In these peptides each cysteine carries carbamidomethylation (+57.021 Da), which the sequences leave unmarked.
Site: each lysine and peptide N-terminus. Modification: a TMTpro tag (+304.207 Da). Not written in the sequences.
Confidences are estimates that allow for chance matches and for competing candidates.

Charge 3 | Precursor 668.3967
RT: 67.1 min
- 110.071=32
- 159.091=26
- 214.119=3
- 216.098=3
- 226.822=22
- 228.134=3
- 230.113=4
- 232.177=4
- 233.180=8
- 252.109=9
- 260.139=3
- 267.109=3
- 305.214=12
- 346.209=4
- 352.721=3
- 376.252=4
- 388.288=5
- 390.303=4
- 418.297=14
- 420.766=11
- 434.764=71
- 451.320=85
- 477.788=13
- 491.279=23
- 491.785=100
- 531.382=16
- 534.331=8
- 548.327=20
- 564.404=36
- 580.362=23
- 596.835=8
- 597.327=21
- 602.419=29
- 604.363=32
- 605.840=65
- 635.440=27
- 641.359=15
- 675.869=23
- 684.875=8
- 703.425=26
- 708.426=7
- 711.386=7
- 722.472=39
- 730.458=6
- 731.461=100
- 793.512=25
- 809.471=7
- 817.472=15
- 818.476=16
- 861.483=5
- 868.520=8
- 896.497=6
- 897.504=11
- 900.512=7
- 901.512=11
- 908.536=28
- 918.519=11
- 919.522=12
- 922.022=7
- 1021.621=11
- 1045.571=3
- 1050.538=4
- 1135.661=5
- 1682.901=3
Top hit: LLAEHNLDASAIK
Match confidence: high, 99%
Mods: only the fixed ones; Cleavages seen: 12 of 12; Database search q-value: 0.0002; Residues whose order the peaks leave open: none
What each peak is: immonium H at 110.071, internal-NL at 228.134, internal-ASA at 230.113, internal-HN at 252.109, internal-EH at 267.109, whole tag at 305.214, a1 at 390.303, b1 at 418.297, b5^2 at 434.764, y1 at 451.320, b6^2 at 491.785, b2 at 531.382, b7^2 at 548.327, y2 at 564.404, b8-H2O^2 at 596.835, b8-NH3^2 at 597.327, b3 at 602.419, b8^2 at 605.840, y3 at 635.440, b9^2 at 641.359, b10-H2O^2 at 675.869, b10^2 at 684.875, b11-H2O^2 at 711.386, y4 at 722.472, b4 at 731.461, y5 at 793.512, b5 at 868.520, y6 at 908.536, y7 at 1021.621, y8 at 1135.661
Likely also present: ADLVNTWSTQEK, 3+, precursor 667.37. Ions: b2 at 491.279, y2 at 580.362, b3 at 604.363, b4 at 703.425, y4 at 809.471, b5 at 817.472, y5 at 896.497, b6 at 918.519

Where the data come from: The protein sample was treated with trypsin for digestion. Data acquired on Orbitrap Fusion Lumos.